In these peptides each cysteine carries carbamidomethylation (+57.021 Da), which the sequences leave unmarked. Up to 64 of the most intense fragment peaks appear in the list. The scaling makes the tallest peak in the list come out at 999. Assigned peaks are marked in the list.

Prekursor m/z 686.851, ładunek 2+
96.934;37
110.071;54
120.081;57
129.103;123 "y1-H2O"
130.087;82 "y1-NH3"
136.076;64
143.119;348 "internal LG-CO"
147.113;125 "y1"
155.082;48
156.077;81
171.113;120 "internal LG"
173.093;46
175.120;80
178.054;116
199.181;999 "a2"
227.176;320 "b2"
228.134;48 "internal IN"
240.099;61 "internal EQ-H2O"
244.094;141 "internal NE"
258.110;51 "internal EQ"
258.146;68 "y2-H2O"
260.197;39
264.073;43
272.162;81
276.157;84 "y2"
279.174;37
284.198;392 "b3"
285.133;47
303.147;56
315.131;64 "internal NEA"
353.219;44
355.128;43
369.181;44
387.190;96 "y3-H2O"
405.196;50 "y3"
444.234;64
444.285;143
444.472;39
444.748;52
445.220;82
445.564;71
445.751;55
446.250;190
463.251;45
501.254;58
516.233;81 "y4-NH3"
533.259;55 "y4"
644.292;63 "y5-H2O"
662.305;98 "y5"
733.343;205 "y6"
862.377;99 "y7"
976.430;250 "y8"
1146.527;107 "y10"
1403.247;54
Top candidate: LLGINEAEQEEK (0.99)
Modified residues: none; Matched intensity: 69%; Precursor neutral mass: 1371.687 Da

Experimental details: Enzyme used for proteolysis: trypsin. Note that the data were acquired on Q Exactive with HCD fragmentation.